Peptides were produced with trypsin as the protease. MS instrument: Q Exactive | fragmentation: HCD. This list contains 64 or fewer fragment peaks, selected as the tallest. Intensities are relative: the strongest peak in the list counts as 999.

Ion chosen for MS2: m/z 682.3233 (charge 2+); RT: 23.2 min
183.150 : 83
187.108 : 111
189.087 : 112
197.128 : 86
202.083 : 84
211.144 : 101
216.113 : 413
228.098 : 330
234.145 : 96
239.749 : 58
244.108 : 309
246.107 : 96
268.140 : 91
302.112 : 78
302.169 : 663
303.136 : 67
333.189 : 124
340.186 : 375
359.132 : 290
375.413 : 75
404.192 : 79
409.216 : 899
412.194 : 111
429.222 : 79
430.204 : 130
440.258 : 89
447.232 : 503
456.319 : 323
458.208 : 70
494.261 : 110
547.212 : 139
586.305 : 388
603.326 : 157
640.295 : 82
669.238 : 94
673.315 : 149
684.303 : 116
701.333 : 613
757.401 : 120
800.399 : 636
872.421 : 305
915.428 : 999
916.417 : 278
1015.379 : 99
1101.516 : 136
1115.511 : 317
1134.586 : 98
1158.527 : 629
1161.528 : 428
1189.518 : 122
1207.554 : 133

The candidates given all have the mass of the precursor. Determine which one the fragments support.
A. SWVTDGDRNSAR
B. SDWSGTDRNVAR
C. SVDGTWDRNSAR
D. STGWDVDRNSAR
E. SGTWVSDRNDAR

Candidate D.

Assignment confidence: 0.99
Fragment assignments: 189.087 is b(2), 202.083 is internal NS, 216.113 is internal GW-28, 228.098 is b(3)-18, 244.108 is internal GW, 246.107 is b(3), 302.112 is internal WD, 333.189 is y(3), 359.132 is internal GWD, 409.216 is y(7)^2+, 429.222 is y(4)-18, 430.204 is y(4)-17, 447.232 is y(4), 547.212 is b(5), 586.305 is y(5)-17, 603.326 is y(5), 673.315 is precursor-18^2+, 701.333 is y(6)-17, 800.399 is y(7)-17, 915.428 is y(8)-17, 1101.516 is y(9)-17, 1158.527 is y(10)-17, 1161.528 is a(11), 1189.518 is b(11)